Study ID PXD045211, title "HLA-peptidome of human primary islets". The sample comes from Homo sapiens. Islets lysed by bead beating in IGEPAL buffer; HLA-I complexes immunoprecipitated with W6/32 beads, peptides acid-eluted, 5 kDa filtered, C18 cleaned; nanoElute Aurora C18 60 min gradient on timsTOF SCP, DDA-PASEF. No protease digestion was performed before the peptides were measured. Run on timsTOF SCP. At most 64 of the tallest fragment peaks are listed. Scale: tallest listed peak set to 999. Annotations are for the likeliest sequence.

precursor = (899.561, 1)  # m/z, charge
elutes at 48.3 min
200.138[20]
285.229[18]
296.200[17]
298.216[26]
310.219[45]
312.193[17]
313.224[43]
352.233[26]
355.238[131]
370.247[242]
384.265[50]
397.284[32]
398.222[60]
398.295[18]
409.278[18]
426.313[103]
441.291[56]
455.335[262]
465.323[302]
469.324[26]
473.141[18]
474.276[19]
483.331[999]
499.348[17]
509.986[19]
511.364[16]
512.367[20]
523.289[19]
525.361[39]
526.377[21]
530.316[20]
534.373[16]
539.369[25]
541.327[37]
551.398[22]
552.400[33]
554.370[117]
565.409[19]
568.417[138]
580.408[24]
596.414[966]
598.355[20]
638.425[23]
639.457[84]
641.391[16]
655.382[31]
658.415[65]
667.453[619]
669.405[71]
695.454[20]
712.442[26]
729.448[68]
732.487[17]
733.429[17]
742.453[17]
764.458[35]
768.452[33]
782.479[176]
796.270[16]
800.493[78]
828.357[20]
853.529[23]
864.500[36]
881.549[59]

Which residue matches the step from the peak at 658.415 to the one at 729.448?
Between the peaks lies a gap of 71.033, matching alanine (A), for which the residue mass is 71.037.

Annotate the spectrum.
- y(5), 530.316
- y(6) +K, 658.415
- y(7) +A, 729.448
- b(4), 370.247
- b(5) +L, 483.331
- b(6) +I, 596.414
- b(7) +A, 667.453
- b(8) +D, 782.479
- y(6)-17, 641.391
- b(4)-18, 352.233
- b(5)-18, 465.323
- a(5), 455.335
- a(6), 568.417
- a(7), 639.457
- prec-18, 881.549
- int(AK), 200.138
- int(LIA), 298.216
- int(LAK), 313.224
- int(LAKL), 426.313

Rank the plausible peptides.
GLAKLIADV - secure, 99%

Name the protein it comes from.
Flap endonuclease 1 (FEN1, P39748), residues 5 to 13.

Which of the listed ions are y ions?
y5, y6 and y7.